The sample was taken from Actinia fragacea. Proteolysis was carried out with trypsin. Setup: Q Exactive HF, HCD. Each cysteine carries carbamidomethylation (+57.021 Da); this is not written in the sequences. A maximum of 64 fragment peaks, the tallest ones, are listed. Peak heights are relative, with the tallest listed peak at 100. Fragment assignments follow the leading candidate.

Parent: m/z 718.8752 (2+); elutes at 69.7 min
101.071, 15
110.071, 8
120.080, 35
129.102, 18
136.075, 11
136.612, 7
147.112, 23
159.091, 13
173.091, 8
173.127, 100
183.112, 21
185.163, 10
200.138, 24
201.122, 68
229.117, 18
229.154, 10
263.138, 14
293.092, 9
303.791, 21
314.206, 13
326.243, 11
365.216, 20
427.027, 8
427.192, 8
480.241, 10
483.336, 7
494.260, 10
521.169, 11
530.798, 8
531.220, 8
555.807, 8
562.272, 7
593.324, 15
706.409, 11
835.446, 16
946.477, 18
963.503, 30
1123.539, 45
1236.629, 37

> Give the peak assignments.
147.112 [y1+ +K] | 365.216 [y3+ +AF] | 480.241 [y4+ +D] | 593.324 [y5+ +L] | 706.409 [y6+ +L] | 835.446 [y7+ +E] | 963.503 [y8+ +Q] | 1123.539 [y9+ +C] | 562.272 [y9++] | 1236.629 [y10+ +L] | 201.122 [b2+ +TV] | 314.206 [b3+ +L] | 129.102 [y1-H2O+] | 946.477 [y8-NH3+] | 183.112 [b2-H2O+] | 173.127 [a2+] | 229.117 [int LD] | 531.220 [int LCQE] | 101.071 [immonium Q] | 120.080 [immonium F]

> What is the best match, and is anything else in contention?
{"TVLCQELLDAFK": "99%"}

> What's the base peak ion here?
The ion a2+ accounts for m/z 173.127: the first 2 residues (TV), charge 1+, minus CO.

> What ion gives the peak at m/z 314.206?
mz=314.206; ion=b3+; description=the first 3 residues (TVL), charge 1+

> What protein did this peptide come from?
Acidic mammalian chitinase-like (LOC116307680, A0A6P8J1N3, Actinia tenebrosa), residues 159 to 170 (other genes whose proteins hold it: 1).

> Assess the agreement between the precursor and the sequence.
Calculated m/z: 718.8763; error: -1.6 ppm.